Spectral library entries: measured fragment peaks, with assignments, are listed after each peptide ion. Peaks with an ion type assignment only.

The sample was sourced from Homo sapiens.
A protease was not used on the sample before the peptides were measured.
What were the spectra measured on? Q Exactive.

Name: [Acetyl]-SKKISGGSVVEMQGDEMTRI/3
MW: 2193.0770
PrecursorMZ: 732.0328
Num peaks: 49
102.055 6 a1
104.053 13 imm. M
130.049 3 b1
173.128 2 IS-CO internal
187.107 2 SV internal
201.123 5 IS internal
229.118 10 VE internal
233.095 3 MT internal
240.133 3 b2-H2O
258.143 3 b2
260.105 7 MQ internal
288.202 7 y2
386.237 5 b3
389.249 10 y3
499.325 7 b4
520.290 14 y4
557.807 16 b11^2+
586.355 5 b5
631.321 3 y5-H2O
649.332 25 y5
700.398 4 b7
759.433 3 a8
764.358 18 y6
769.417 7 b8-H2O
787.432 15 b8
803.366 2 y7-H2O
821.379 100 y7
858.500 36 a9
868.488 20 b9-H2O
886.497 45 b9
931.427 15 y8-H2O
932.412 16 y8-NH3
949.436 59 y8
957.570 19 a10
985.565 30 b10
1063.457 5 y9-NH3
1080.478 51 y9
1086.614 9 a11
1096.607 9 b11-H2O
1114.603 12 b11
1191.502 6 y10-H2O
1209.521 36 y10
1227.636 3 b12-H2O
1245.652 17 b12
1308.592 9 y11
1355.703 4 b13-H2O
1373.712 11 b13
1656.781 3 b16-H2O
1674.792 4 b16
Posterior probability: 0.98

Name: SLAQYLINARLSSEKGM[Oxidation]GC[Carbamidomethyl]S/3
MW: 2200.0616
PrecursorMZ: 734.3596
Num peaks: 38
101.071 7 imm. Q
102.055 3 imm. E
104.053 2 imm. M
136.076 11 imm. Y
173.128 81 a2
200.102 22 AQ internal
201.123 54 b2
249.159 4 YL-CO internal
254.149 2 b3-H2O
266.080 2 y2
272.160 13 b3
277.154 4 YL internal
292.129 2 QY internal
363.165 8 AQY internal
400.219 7 b4
405.213 3 QYL internal
476.249 4 LAQY internal
527.157 5 y5
545.270 2 b5-H2O
563.280 4 b5
655.252 3 y6
956.515 2 b9-H2O
965.459 2 y17^2+
1298.573 5 y12
1348.623 9 y13-CH4SO
1412.620 24 y13
1525.710 44 y14
1574.793 23 y15-CH4SO
1638.790 58 y15
1737.855 40 y16-CH4SO
1784.831 5 y16-NH3
1801.853 100 y16
1865.908 11 y17-CH4SO
1911.901 17 y17-H2O
1929.911 33 y17
1936.953 29 y18-CH4SO
1983.924 5 y18-NH3
2000.945 68 y18
Posterior probability: 0.99